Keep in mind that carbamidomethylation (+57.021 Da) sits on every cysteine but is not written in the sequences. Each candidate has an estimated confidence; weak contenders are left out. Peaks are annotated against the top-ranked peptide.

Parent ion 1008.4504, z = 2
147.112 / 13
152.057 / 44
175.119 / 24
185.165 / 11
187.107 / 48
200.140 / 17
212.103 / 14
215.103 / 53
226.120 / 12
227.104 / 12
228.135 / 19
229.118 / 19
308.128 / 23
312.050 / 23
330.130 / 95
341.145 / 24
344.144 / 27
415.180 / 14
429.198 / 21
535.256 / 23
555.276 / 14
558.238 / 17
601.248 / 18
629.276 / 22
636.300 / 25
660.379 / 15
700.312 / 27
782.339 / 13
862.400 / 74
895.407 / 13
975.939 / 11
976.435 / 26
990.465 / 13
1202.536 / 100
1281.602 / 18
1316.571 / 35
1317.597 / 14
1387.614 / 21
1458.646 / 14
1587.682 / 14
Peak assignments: y1 147.11 | a2 187.11 | int NP 212.10 | b2 215.10 | int PE 227.10 | int VE 229.12 | b3 330.13 | int NPE 341.15 | int DVE 344.14 | int DVEA 415.18 | b4 429.20 | y4 535.26 | b5 558.24 | b6 629.28 | y5 636.30 | b7 700.31 | y7 862.40 | y8 976.44 | y10 1202.54 | y11 1316.57 | y12 1387.61 | y13 1458.65 | y14 1587.68
Hits: {"DVDVEAANPENPETN(+0.98)ICK": "95%"}
Elemental formula: C82H130N22O35S; Theoretical neutral mass: 2014.8790 Da; Bond coverage: 12 of 17; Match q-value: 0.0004; Protein match: Endo/exonuclease/phosphatase domain-containing protein (CELE_T08B6.4, O44527); Position in protein: 172-189; Observed mass: 2014.886 Da; Order taken from the database: D1-V2, P9-E10, P12-E13, N15-C17

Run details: The study's record names Caenorhabditis elegans and Homo sapiens. The protease here was trypsin. Spectra were recorded on Q Exactive HF using HCD fragmentation.